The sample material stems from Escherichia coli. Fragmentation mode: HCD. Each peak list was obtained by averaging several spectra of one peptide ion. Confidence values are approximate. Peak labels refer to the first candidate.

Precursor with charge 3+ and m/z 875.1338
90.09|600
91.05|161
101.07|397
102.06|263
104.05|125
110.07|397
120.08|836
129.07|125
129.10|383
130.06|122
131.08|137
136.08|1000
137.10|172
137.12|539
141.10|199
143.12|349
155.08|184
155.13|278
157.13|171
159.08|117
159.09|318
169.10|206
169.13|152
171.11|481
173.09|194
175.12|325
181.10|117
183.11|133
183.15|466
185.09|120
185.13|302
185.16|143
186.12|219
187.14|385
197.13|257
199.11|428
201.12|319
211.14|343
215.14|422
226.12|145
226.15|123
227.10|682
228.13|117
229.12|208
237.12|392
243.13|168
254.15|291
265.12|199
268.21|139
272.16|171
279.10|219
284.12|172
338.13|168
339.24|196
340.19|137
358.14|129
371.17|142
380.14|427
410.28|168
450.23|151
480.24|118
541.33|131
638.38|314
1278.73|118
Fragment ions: 136.08 imm Y, 137.12 y1-H2O, 171.11 b2, 380.14 int(TYD), 101.07 imm Q, 143.12 a2, 254.15 b3-H2O, 155.13 y1, 102.06 imm E, 272.16 b3, 410.28 y4, 268.21 y2, 358.14 int(PEM), 104.05 imm M
Match: VATYDLQPEMSSAELTEK[Label:13C(6)15N(2)]LVAAIK[Label:13C(6)15N(2)] (confidence 0.90)
Modifications: a heavy SILAC label on K18 and a heavy SILAC label on K24
Theoretical neutral mass: 2622.3797 Da
Protein match: 2,3-bisphosphoglycerate-independent phosphoglycerate mutase (gpmI, P37689)
Location: 365-388
Species: Escherichia coli
Residues whose order the peaks leave open: V1-A2, Y4-V20